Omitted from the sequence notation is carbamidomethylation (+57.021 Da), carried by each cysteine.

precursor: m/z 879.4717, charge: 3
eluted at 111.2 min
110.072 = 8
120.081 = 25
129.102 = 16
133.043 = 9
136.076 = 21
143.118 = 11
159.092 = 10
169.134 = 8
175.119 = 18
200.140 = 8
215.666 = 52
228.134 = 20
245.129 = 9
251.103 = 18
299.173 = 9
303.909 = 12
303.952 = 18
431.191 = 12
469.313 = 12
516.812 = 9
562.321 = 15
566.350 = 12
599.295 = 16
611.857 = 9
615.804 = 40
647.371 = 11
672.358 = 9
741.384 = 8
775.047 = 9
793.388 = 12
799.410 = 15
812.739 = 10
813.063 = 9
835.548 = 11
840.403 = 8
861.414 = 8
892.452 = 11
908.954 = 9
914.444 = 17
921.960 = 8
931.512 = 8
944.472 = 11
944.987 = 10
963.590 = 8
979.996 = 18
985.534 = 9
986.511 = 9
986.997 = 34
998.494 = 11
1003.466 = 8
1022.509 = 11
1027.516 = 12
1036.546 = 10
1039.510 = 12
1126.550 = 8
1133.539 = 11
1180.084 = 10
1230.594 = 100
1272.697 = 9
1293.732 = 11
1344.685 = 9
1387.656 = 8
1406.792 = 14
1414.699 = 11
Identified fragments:
y(1)	175.12
y(8)	1133.54
y(9)	1230.59
y(9)^2+	615.80
y(11)	1414.70
y(16)^2+	986.51
b(5)	469.31
b(9)	835.55
b(10)	963.59
b(11)^2+	562.32
b(12)^2+	611.86
b(13)	1293.73
b(13)^2+	647.37
b(14)	1406.79
y(5)-H2O	672.36
y(14)-H2O^2+	892.45
y(17)-NH3^2+	1027.52
internal GIG	228.13
internal AVQ	299.17
immonium C(cam)	133.04
immonium W	159.09
Best match: KGIGLPVAVQCVALPWQEELCLR
Estimated probability: 90%
Modifications: only the fixed ones | Formula: C118H194N32O32S2 | Precursor error: -1.7 ppm | Explained intensity: 40% | Residues the ladder does not order: K1-L5, P6-V7, A8-V9, W16-L22

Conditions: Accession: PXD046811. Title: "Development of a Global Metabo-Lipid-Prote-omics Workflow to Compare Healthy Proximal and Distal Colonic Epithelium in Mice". This sample is of Mus musculus origin. Conditions of this sample: genotype: wild type; health: healthy. The sample was digested using trypsin. The fragmentation method was HCD, and the measurements were made on Q Exactive HF-X.